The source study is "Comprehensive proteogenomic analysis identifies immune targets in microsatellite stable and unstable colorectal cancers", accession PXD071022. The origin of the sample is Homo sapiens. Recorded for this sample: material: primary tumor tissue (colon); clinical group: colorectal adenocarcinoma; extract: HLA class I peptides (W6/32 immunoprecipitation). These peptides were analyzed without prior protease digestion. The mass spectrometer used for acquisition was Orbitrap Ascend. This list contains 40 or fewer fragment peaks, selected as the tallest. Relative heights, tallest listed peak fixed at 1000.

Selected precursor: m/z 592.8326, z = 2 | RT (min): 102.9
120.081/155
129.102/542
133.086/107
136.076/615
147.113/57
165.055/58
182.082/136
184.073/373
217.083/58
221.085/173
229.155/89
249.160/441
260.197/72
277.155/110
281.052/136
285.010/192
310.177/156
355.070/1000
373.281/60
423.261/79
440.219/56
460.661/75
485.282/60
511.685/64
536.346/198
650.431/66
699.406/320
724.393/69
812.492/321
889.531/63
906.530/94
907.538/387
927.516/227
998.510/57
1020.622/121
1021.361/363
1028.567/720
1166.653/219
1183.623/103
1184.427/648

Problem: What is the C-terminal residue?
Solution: Lysine (K)

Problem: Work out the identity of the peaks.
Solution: 129.102 a2, 136.076 imm Y, 147.113 y1, 260.197 y2, 373.281 y3, 440.219 internal LYY, 536.346 y4, 699.406 y5, 812.492 y6, 927.516 y7, 1028.567 y8

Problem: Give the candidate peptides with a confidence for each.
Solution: GVTDLYYILK (prob. 0.99)

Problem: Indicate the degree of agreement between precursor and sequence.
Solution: The computed m/z is 592.8317; the error is therefore +1.5 ppm.

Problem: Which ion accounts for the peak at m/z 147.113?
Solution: Ion y1 is the peak at m/z 147.113: the last residue (K), charge 1+.

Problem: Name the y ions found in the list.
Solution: y1, y2, y3, y4, y5, y6, y7 and y8.

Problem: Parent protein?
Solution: LIM domain-binding protein 2 (LDB2, O43679), residues 96 to 105.